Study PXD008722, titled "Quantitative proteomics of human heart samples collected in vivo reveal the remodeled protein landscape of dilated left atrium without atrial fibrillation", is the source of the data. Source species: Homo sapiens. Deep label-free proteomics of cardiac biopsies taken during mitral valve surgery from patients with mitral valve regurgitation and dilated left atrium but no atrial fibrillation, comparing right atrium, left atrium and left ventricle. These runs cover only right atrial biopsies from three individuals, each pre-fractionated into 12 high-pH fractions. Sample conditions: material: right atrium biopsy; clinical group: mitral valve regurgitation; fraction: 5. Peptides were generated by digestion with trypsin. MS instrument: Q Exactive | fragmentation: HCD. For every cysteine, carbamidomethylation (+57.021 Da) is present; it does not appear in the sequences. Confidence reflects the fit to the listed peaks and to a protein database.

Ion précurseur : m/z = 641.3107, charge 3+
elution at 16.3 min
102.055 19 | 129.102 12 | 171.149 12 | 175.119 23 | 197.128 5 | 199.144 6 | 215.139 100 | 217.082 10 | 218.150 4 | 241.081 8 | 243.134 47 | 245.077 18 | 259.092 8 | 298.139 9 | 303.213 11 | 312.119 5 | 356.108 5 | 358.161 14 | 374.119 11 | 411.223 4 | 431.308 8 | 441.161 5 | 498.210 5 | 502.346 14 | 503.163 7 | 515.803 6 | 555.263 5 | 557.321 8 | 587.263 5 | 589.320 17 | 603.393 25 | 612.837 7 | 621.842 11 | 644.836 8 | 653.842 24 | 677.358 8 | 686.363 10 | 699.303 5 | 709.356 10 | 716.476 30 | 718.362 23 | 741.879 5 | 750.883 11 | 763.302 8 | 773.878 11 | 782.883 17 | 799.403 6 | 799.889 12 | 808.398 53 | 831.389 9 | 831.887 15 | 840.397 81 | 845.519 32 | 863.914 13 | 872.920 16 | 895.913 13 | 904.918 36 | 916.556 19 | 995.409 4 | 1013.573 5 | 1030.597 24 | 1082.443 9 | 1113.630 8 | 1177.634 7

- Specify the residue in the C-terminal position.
  Arginine (R).

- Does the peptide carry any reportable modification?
  Yes, the peptide carries oxidation on M7.

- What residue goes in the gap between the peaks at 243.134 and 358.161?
  gap=115.027; residue=aspartate (D); residue mass=115.027

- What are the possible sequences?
  LEDEEEM(+15.99)NAELTAKKR (confidence 99%)

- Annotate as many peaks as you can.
  175.119  y(1)
303.213  y(2)
431.308  y(3)
502.346  y(4)
603.393  y(5)
716.476  y(6)
845.519  y(7)
916.556  y(8)
1030.597  y(9)
515.803  y(9)++
1177.634  y(10)
589.320  y(10)++
653.842  y(11)++
718.362  y(12)++
782.883  y(13)++
840.397  y(14)++
904.918  y(15)++
243.134  b(2)
358.161  b(3)
1013.573  y(9)-NH3
1113.630  y(10)-CH4SO
557.321  y(10)-CH4SO++
621.842  y(11)-CH4SO++
644.836  y(11)-H2O++
686.363  y(12)-CH4SO++
709.356  y(12)-H2O++
750.883  y(13)-CH4SO++
773.878  y(13)-H2O++
808.398  y(14)-CH4SO++
831.389  y(14)-H2O++
831.887  y(14)-NH3++
872.920  y(15)-CH4SO++
895.913  y(15)-H2O++
215.139  a(2)
217.082  internal-ED-CO
241.081  internal-EE-H2O
245.077  internal-ED
259.092  internal-EE
356.108  internal-EDE-H2O
374.119  internal-EDE
503.163  internal-EDEE
102.055  Imm-E

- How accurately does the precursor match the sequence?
  m/z (calc) = 641.3106; error = +0.2 ppm.